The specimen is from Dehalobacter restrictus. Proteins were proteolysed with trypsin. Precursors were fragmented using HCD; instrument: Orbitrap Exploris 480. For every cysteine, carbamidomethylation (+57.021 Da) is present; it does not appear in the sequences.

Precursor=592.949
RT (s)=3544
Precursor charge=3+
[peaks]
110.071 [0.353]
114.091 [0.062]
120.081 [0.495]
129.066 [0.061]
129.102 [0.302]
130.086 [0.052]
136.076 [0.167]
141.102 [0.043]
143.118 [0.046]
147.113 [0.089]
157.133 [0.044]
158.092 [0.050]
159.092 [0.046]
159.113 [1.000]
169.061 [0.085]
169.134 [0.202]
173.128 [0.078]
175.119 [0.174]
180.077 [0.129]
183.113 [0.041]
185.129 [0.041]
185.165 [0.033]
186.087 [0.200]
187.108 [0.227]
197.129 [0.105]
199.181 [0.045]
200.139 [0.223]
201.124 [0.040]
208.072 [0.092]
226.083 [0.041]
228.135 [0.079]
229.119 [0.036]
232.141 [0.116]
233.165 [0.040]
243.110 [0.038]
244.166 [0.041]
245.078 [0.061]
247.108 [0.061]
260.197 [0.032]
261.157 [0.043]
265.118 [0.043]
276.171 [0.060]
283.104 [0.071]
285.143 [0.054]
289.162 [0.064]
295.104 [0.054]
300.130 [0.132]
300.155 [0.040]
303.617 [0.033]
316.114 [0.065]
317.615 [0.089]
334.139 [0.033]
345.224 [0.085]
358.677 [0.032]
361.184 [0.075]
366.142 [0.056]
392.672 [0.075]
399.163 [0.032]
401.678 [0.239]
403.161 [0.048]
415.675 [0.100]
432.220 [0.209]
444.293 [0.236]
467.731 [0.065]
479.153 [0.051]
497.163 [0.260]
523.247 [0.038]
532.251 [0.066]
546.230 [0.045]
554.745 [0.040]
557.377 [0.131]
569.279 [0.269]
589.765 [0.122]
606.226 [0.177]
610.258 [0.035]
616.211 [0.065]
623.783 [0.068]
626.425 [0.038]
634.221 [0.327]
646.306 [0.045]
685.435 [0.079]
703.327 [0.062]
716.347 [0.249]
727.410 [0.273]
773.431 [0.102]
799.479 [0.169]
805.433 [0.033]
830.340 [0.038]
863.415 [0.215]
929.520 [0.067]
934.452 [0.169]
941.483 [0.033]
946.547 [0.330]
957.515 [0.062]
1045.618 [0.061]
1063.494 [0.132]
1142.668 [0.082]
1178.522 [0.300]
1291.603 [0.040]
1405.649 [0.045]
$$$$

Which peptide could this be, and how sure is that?
SVGQNIDEAFFHAEGR
Match probability: 0.99

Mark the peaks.
y1 175.12, y2 232.14, y3 361.18, y4 432.22, y5 569.28, y5^2+ 285.14, y6 716.35, y6^2+ 358.68, y7 863.42, y8 934.45, y8^2+ 467.73, y9 1063.49, y9^2+ 532.25, y10 1178.52, y10^2+ 589.77, y11 1291.60, y11^2+ 646.31, y12 1405.65, y12^2+ 703.33, b2 187.11, y1-NH3 158.09, y9-H2O^2+ 523.25, a2 159.11, internal GQ 186.09, internal NI-CO 200.14, internal ID-CO 201.12, internal NI 228.14, internal ID 229.12, internal QN 243.11, internal DE 245.08, internal GQN 300.13, internal DEA 316.11, imm H 110.07, imm F 120.08